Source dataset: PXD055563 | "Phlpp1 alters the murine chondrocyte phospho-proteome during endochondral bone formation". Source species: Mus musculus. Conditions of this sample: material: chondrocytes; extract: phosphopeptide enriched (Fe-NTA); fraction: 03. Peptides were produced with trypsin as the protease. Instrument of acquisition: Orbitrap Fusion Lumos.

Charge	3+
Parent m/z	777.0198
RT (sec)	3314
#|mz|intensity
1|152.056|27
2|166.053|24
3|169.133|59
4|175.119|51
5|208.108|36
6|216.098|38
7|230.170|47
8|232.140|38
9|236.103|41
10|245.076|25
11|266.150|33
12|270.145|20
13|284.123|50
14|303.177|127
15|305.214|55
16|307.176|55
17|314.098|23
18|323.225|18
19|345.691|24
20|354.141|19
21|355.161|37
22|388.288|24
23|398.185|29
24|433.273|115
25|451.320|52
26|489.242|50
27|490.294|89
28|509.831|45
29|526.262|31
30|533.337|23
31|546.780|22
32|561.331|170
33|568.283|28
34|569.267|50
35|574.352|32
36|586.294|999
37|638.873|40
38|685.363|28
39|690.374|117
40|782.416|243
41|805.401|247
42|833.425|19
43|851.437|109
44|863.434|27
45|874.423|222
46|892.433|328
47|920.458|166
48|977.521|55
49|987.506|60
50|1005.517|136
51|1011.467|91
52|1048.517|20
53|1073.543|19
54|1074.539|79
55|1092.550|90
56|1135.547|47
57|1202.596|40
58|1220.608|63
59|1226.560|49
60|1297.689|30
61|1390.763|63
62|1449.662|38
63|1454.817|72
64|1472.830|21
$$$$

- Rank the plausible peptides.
  [+304.2071]-QGAEDSLSQC[+57.0215]S[+79.9663]PVPGEAGR, 99%

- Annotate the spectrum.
  175.119: y1
232.140: y2
303.177: y3
489.242: y5
586.294: y6
685.363: y7
782.416: y8
433.273: b1
490.294: b2
561.331: b3
690.374: b4
805.401: b5
892.433: b6
1005.517: b7
1092.550: b8
1220.608: b9
568.283: y6-H2O
569.267: y6-NH3
851.437: y9-H3PO4
1011.467: y10-H3PO4
1226.560: y12-H3PO4
874.423: b6-H2O
987.506: b7-H2O
1074.539: b8-H2O
1202.596: b9-H2O
1449.662: b11-H3PO4
533.337: a3
977.521: a7
216.098: internal-SQ
245.076: internal-ED
284.123: internal-PGE
355.161: internal-PGEA
305.214: tag ion

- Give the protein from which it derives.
  F-box DNA helicase 1 (Fbh1, Q8K2I9), residues 162 to 180.

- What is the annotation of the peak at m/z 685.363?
  The peak at m/z 685.363 comes from y7, that is, the last 7 residues (VPGEAGR), charge 1+.